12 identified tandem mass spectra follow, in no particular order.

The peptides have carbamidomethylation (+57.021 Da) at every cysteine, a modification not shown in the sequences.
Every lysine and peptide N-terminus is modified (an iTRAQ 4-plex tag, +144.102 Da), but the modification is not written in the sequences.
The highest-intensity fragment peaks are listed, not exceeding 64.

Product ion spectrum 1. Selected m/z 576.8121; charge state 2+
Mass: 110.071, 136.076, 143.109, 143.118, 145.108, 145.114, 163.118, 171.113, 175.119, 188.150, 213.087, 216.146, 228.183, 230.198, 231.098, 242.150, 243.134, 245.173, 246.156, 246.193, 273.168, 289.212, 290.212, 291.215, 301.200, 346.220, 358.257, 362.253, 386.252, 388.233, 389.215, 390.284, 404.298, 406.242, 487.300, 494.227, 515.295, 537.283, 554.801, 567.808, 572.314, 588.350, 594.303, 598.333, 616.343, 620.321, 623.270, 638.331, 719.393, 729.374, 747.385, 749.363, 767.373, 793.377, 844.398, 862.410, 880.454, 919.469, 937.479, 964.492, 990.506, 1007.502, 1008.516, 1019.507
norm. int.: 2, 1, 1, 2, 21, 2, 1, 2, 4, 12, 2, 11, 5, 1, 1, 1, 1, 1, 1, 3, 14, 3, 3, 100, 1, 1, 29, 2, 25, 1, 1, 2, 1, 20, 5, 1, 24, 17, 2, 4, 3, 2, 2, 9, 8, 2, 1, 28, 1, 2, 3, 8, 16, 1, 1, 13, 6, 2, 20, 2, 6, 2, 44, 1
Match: AGLETMDK
P(correct): 0.99
Fragment matches: 291.215 -> y1; 358.257 -> a3; 638.331 -> y4; 386.252 -> b3; 515.295 -> b4; 145.108 -> tag ion; 937.479 -> y7; 406.242 -> y2; 537.283 -> y3; 767.373 -> y5; 273.168 -> b2; 862.410 -> b7; 188.150 -> a1; 216.146 -> b1; 598.333 -> b5-H2O; 616.343 -> b5; 749.363 -> y5-H2O; 880.454 -> y6; 487.300 -> a4; 567.808 -> p-H2O++; 747.385 -> b6; 919.469 -> y7-H2O; 729.374 -> b6-H2O; 620.321 -> y4-H2O; 171.113 -> int GL; 588.350 -> a5; 143.118 -> int GL-CO; 213.087 -> int ET-H2O; 388.233 -> y2-H2O; 719.393 -> a6; 245.173 -> a2; 243.134 -> int LE; 844.398 -> b7-H2O; 231.098 -> int ET; 389.215 -> y2-NH3

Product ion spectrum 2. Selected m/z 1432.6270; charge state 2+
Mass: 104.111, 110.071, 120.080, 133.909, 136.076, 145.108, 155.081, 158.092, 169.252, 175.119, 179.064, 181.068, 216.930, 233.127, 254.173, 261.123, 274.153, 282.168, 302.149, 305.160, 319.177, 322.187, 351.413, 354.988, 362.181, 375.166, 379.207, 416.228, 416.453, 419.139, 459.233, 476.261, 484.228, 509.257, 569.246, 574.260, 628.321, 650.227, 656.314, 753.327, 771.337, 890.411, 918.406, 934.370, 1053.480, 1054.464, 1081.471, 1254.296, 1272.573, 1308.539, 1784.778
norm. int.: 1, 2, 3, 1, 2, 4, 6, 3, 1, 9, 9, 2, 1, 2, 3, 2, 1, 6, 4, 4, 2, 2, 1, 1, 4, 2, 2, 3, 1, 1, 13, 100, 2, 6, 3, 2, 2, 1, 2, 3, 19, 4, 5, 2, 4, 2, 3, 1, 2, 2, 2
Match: HSGTEDFYPYNHGISYTCDPGFR
P(correct): 0.90
Fragment matches: 476.261 -> y4; 771.337 -> b6; 459.233 -> y4-NH3; 175.119 -> y1; 155.081 -> int PG; 509.257 -> b4-H2O; 282.168 -> b1; 918.406 -> b7; 362.181 -> y3-NH3; 890.411 -> a7; 1053.480 -> a8; 145.108 -> tag ion; 302.149 -> int PGF; 305.160 -> y2-NH3; 120.080 -> F immonium; 753.327 -> b6-H2O; 158.092 -> y1-NH3; 569.246 -> int PYNHG; 1081.471 -> b8; 254.173 -> a1; 375.166 -> int PYN; 656.314 -> b5; 1272.573 -> y11; 379.207 -> y3; 574.260 -> y5-NH3; 628.321 -> a5; 322.187 -> y2; 233.127 -> int YP-CO; 136.076 -> Y immonium; 110.071 -> H immonium; 261.123 -> int YP

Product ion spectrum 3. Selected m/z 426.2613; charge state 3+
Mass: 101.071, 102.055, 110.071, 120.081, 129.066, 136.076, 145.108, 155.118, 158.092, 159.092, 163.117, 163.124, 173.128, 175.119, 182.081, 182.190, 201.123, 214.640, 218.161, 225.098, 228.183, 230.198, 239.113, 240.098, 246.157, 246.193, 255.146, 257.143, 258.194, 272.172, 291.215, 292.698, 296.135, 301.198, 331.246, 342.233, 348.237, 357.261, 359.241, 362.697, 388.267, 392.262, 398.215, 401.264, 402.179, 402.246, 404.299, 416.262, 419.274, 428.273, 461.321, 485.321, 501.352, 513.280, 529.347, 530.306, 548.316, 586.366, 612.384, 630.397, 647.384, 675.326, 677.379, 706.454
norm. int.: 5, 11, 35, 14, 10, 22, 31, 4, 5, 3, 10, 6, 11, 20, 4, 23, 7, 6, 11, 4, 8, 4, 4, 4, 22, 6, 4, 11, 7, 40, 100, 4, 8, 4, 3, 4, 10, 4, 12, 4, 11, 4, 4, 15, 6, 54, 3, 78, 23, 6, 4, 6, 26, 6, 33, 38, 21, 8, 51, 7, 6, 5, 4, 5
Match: TLGLTVEQK
P(correct): 0.99
Fragment matches: 291.215 -> y1; 416.262 -> b3; 402.246 -> y2-NH3; 612.384 -> b5-H2O; 530.306 -> y3-H2O; 529.347 -> b4; 145.108 -> tag ion; 501.352 -> a4; 419.274 -> y2; 246.157 -> b1; 548.316 -> y3; 401.264 -> y2-H2O; 359.241 -> b2; 173.128 -> int TV-CO; 102.055 -> E immonium; 218.161 -> a1; 388.267 -> a3; 630.397 -> b5; 201.123 -> int TV; 647.384 -> y4; 101.071 -> Q immonium; 331.246 -> a2

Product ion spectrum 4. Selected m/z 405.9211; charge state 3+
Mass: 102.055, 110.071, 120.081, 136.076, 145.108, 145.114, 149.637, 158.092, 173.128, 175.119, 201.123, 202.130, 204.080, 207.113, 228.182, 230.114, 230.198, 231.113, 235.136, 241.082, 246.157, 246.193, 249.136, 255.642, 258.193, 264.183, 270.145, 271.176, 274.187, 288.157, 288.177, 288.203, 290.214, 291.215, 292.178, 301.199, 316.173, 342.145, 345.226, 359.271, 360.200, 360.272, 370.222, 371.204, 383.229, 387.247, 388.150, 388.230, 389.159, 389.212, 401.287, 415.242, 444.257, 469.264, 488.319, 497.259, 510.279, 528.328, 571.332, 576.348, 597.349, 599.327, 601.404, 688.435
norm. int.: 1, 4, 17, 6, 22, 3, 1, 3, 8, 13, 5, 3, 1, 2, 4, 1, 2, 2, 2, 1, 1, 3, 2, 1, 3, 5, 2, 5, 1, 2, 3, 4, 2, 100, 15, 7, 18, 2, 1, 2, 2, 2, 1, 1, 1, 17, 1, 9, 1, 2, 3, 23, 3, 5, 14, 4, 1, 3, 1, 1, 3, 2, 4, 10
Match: GNVLSLSLLR
P(correct): 0.99
Fragment matches: 415.242 -> b3; 145.108 -> tag ion; 316.173 -> b2; 387.247 -> a3; 488.319 -> y4; 175.119 -> y1; 688.435 -> y6; 271.176 -> y2-NH3; 288.203 -> y2; 601.404 -> y5; 158.092 -> y1-NH3; 597.349 -> b5-H2O; 288.177 -> a2; 528.328 -> b4; 401.287 -> y3; 202.130 -> b1; 270.145 -> int SLS-H2O; 288.157 -> int SLS

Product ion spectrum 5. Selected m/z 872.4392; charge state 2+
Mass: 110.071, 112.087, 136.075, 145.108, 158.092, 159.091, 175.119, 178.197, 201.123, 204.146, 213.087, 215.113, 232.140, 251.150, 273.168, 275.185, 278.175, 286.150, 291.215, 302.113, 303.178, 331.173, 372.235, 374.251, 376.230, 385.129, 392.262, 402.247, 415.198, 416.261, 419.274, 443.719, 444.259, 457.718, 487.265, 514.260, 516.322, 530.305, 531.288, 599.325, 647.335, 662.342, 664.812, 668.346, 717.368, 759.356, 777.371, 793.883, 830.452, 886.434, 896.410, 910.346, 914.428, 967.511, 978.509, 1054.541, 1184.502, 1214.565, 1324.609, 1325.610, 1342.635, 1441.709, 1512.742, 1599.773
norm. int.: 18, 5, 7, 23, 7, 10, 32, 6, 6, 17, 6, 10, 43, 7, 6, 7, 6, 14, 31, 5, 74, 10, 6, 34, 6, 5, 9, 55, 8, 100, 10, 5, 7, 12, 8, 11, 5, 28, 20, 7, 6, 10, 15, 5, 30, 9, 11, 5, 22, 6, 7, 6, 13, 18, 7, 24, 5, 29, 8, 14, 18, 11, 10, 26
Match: SAVQCSHLWDIAGR
P(correct): 0.99
Fragment matches: 416.261 -> y4; 303.178 -> b2; 402.247 -> b3; 232.140 -> b1; 374.251 -> a3; 175.119 -> y1; 717.368 -> y6; 1214.565 -> y10; 530.305 -> b4; 1054.541 -> y9; 145.108 -> tag ion; 830.452 -> y7; 531.288 -> y5; 967.511 -> y8; 110.071 -> H immonium; 1342.635 -> y11; 204.146 -> a1; 664.812 -> b10++; 1325.610 -> y11-NH3; 286.150 -> y3-NH3; 914.428 -> b7; 457.718 -> b7++; 1441.709 -> b11; 514.260 -> b8++; 777.371 -> b6; 1512.742 -> b12; 159.091 -> W immonium; 215.113 -> y2-NH3; 759.356 -> b6-H2O; 415.198 -> int LWD; 1324.609 -> y11-H2O; 158.092 -> y1-NH3; 896.410 -> b7-H2O; 251.150 -> int HL; 275.185 -> a2; 886.434 -> a7; 385.129 -> int CSH; 112.087 -> R-NH3 immonium; 302.113 -> int WD

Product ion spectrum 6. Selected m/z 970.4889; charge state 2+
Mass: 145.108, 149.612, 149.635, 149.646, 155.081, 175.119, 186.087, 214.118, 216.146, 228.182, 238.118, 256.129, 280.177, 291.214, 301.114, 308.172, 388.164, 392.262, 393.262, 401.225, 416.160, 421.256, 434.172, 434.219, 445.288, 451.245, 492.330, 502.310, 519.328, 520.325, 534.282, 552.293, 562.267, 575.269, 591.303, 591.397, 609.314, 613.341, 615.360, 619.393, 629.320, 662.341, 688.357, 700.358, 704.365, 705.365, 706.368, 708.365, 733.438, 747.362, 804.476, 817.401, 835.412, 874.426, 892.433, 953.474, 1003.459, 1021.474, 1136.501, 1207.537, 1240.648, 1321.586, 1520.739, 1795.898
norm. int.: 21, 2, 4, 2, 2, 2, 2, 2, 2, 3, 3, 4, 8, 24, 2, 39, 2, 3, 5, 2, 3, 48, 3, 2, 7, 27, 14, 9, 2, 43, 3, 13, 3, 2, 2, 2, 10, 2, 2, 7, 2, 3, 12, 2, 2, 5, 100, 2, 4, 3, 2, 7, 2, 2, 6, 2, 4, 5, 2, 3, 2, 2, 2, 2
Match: YLVVNADEGEPGTCK
P(correct): 0.99
Fragment matches: 706.368 -> y5; 421.256 -> b2; 520.325 -> b3; 308.172 -> b1; 451.245 -> y2; 291.214 -> y1; 145.108 -> tag ion; 492.330 -> a3; 552.293 -> y3; 688.357 -> y5-H2O; 609.314 -> y4; 502.310 -> b3-H2O; 280.177 -> a1; 619.393 -> b4; 817.401 -> y6-H2O; 892.433 -> y7; 393.262 -> a2; 1021.474 -> y8; 1003.459 -> y8-H2O; 733.438 -> b5; 256.129 -> int PGT; 1207.537 -> y10; 416.160 -> int PGTC; 534.282 -> y3-H2O; 238.118 -> int PGT-H2O; 1136.501 -> y9; 186.087 -> int NA; 434.219 -> y2-NH3; 1321.586 -> y11; 835.412 -> y6; 591.397 -> a4; 591.303 -> y4-H2O; 874.426 -> y7-H2O; 214.118 -> int VN; 804.476 -> b6; 301.114 -> int NAD; 155.081 -> int PG

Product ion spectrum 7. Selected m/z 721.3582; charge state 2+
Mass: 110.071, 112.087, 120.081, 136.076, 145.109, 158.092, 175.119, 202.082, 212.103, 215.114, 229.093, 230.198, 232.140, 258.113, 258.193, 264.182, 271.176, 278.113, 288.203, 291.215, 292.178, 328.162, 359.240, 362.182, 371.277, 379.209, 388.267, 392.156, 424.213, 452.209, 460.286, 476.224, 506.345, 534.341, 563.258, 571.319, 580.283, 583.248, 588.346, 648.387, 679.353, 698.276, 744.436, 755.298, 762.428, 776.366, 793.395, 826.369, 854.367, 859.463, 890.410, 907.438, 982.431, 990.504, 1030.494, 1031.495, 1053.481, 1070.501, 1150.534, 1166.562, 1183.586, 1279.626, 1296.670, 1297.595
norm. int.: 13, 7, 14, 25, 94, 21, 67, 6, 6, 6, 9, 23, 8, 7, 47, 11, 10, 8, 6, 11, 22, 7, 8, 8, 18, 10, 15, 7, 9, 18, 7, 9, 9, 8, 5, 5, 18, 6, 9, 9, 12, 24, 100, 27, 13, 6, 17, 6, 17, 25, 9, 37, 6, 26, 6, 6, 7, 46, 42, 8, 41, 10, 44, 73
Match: FCMDGVQTALR
P(correct): 0.99
Fragment matches: 744.436 -> y7; 145.109 -> tag ion; 175.119 -> y1; 1150.534 -> y10; 755.298 -> b5; 990.504 -> y9; 859.463 -> y8; 698.276 -> b4; 292.178 -> b1; 158.092 -> y1-NH3; 452.209 -> b2; 854.367 -> b6; 120.081 -> F immonium; 264.182 -> a1; 271.176 -> y2-NH3; 424.213 -> a2; 588.346 -> y5; 359.240 -> y3; 460.286 -> y4; 112.087 -> R-NH3 immonium; 288.203 -> y2; 982.431 -> b7; 583.248 -> b3; 826.369 -> a6; 571.319 -> y5-NH3

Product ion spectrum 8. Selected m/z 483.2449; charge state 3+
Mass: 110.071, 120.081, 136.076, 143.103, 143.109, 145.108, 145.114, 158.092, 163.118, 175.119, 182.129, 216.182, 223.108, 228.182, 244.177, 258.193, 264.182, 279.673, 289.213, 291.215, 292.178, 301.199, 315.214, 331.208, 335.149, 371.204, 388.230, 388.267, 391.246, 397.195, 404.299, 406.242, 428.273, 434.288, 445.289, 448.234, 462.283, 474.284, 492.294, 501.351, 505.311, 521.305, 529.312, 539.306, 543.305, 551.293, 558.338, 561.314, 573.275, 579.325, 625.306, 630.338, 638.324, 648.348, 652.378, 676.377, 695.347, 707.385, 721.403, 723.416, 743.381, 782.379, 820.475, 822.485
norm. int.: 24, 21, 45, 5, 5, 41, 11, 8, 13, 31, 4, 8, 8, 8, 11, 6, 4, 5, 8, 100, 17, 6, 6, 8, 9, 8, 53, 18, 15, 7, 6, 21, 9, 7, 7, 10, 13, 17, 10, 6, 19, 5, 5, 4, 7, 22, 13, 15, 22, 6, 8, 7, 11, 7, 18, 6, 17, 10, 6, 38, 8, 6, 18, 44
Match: FVTSSSGSYGGVR
P(correct): 0.90
Fragment matches: 388.230 -> y4; 136.076 -> Y immonium; 145.108 -> tag ion; 175.119 -> y1; 551.293 -> y5; 120.081 -> F immonium; 292.178 -> b1; 474.284 -> b3-H2O; 695.347 -> y7; 561.314 -> b4-H2O; 391.246 -> b2; 638.324 -> y6; 492.294 -> b3; 158.092 -> y1-NH3; 371.204 -> y4-NH3; 331.208 -> y3; 648.348 -> b5-H2O; 782.379 -> y8; 579.325 -> b4; 264.182 -> a1

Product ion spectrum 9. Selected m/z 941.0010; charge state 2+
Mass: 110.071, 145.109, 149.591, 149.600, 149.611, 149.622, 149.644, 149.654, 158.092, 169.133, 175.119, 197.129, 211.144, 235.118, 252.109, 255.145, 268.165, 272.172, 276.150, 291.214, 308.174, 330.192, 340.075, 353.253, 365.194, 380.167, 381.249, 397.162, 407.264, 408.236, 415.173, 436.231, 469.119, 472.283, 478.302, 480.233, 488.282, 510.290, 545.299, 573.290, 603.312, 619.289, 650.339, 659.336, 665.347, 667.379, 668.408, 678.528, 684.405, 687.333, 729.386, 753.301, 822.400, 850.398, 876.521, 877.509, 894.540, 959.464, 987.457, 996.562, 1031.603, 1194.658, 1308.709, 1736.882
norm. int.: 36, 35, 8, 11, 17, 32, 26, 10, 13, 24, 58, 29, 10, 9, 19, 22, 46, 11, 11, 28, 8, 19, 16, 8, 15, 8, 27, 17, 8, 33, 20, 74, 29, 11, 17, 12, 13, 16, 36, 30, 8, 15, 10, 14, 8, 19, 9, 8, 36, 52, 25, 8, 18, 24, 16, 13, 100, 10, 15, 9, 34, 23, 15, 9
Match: YGAHNYHPLPVALER
P(correct): 0.99
Fragment matches: 894.540 -> y8; 436.231 -> b3; 175.119 -> y1; 687.333 -> b5; 268.165 -> int PVA; 684.405 -> y6; 545.299 -> a4; 110.071 -> H immonium; 145.109 -> tag ion; 1031.603 -> y9; 408.236 -> a3; 573.290 -> b4; 197.129 -> int PV; 381.249 -> int LPVA; 850.398 -> b6; 169.133 -> int PV-CO; 1194.658 -> y10; 415.173 -> int HNY; 667.379 -> y6-NH3; 252.109 -> int HN; 822.400 -> a6; 478.302 -> int PLPVA; 876.521 -> y8-H2O; 510.290 -> int PVALE; 365.194 -> b2; 987.457 -> b7; 1308.709 -> y11; 659.336 -> a5; 158.092 -> y1-NH3; 488.282 -> y4; 877.509 -> y8-NH3; 211.144 -> int PL; 959.464 -> a7; 235.118 -> int HP; 308.174 -> b1; 380.167 -> int GAHN; 407.264 -> int PLPV

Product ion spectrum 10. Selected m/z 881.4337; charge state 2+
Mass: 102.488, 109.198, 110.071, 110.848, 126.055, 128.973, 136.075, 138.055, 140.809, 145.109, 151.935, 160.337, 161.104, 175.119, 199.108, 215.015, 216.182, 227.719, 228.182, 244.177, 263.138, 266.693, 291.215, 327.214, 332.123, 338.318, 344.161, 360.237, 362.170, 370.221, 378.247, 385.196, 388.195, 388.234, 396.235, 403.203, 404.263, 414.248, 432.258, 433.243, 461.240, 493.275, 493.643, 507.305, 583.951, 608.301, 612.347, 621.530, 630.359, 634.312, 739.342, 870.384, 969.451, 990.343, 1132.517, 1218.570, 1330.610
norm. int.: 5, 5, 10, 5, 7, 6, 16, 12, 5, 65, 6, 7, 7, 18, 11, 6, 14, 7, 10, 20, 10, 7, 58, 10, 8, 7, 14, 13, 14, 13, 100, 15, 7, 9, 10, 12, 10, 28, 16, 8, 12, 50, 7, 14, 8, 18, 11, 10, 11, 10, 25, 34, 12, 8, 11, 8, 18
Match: VTSPTYVMMDDSK
P(correct): 0.99
Fragment matches: 378.247 -> y2; 145.109 -> tag ion; 291.215 -> y1; 493.275 -> y3; 870.384 -> y6; 414.248 -> b3-H2O; 739.342 -> y5; 244.177 -> b1; 608.301 -> y4; 1330.610 -> y10; 432.258 -> b3; 136.075 -> Y immonium; 344.161 -> int PTY-H2O; 216.182 -> a1; 362.170 -> int PTY; 360.237 -> y2-H2O; 969.451 -> y7; 461.240 -> int PTYV; 612.347 -> b5-H2O; 630.359 -> b5; 199.108 -> int PT; 1132.517 -> y8; 327.214 -> b2-H2O; 404.263 -> a3; 263.138 -> int YV

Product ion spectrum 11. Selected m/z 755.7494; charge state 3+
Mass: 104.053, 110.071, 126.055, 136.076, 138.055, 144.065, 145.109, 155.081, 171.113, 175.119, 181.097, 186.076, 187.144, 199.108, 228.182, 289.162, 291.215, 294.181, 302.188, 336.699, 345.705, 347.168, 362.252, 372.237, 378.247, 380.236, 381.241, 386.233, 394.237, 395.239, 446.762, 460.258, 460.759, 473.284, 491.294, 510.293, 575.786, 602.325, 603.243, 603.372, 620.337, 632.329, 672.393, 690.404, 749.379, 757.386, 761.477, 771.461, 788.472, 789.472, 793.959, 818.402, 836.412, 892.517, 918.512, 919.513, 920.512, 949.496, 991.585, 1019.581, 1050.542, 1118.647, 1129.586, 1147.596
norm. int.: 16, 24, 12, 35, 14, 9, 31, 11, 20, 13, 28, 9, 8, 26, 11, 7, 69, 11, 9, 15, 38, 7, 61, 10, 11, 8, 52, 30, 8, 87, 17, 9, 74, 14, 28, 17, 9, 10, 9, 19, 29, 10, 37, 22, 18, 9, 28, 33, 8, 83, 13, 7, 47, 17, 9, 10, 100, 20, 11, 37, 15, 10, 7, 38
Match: KGESVMVVPTLSEEEAK
P(correct): 0.99
Fragment matches: 920.512 -> b6; 395.239 -> b5++; 789.472 -> b5; 460.759 -> b6++; 291.215 -> y1; 362.252 -> y2; 836.412 -> y6; 345.705 -> b4++; 1147.596 -> y9; 1019.581 -> b7; 672.393 -> b4-H2O; 771.461 -> b5-H2O; 145.109 -> tag ion; 386.233 -> b5-H2O++; 620.337 -> y4; 761.477 -> a5; 491.294 -> y3; 181.097 -> int PT-H2O; 199.108 -> int PT; 690.404 -> b4; 949.496 -> y7; 171.113 -> int PT-CO; 603.372 -> b3; 749.379 -> y5; 510.293 -> b7++; 892.517 -> a6; 104.053 -> M immonium; 1050.542 -> y8; 336.699 -> b4-H2O++; 473.284 -> y3-H2O; 991.585 -> a7; 1118.647 -> b8; 602.325 -> y4-H2O; 302.188 -> b3++; 818.402 -> y6-H2O; 1129.586 -> y9-H2O

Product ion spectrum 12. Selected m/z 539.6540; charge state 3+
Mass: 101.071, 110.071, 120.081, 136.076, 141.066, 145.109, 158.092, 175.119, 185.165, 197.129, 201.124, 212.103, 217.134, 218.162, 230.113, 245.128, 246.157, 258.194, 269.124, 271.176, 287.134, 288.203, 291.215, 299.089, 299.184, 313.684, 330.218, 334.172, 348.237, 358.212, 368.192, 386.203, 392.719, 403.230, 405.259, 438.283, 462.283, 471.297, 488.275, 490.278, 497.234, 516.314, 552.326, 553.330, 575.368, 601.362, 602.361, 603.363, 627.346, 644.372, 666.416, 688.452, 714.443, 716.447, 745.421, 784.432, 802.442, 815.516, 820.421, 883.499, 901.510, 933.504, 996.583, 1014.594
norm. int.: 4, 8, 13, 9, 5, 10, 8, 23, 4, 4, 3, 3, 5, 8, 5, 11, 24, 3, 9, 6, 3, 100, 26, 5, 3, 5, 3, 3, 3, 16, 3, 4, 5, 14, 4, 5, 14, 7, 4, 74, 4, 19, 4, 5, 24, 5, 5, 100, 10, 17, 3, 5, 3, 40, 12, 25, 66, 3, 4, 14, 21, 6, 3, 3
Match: TPFLLVGTQIDLR
P(correct): 0.99
Fragment matches: 603.363 -> b4; 288.203 -> y2; 490.278 -> b3; 802.442 -> y7; 716.447 -> b5; 784.432 -> y7-H2O; 246.157 -> b1; 575.368 -> a4; 175.119 -> y1; 901.510 -> y8; 516.314 -> y4; 644.372 -> y5; 358.212 -> int PFL; 883.499 -> y8-H2O; 462.283 -> a3; 403.230 -> y3; 120.081 -> F immonium; 745.421 -> y6; 245.128 -> int PF; 145.109 -> tag ion; 627.346 -> y5-NH3; 269.124 -> int GTQ-H2O; 158.092 -> y1-NH3; 218.162 -> a1; 471.297 -> int PFLL; 271.176 -> y2-NH3; 392.719 -> y7-H2O++; 217.134 -> int PF-CO; 313.684 -> y5-H2O++; 688.452 -> a5; 230.113 -> int TQ; 101.071 -> Q immonium; 386.203 -> y3-NH3; 212.103 -> int TQ-H2O; 815.516 -> b6; 287.134 -> int GTQ; 1014.594 -> y9; 996.583 -> y9-H2O

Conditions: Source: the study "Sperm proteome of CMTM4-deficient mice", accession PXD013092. The specimen is from Mus musculus. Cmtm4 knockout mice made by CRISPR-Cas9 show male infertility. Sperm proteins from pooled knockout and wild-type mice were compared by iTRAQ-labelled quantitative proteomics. Experimental condition: material: sperm; itraq mix: Cmtm4 knockout and wild type. Proteins were subjected to digestion with trypsin. Instrument = Q Exactive.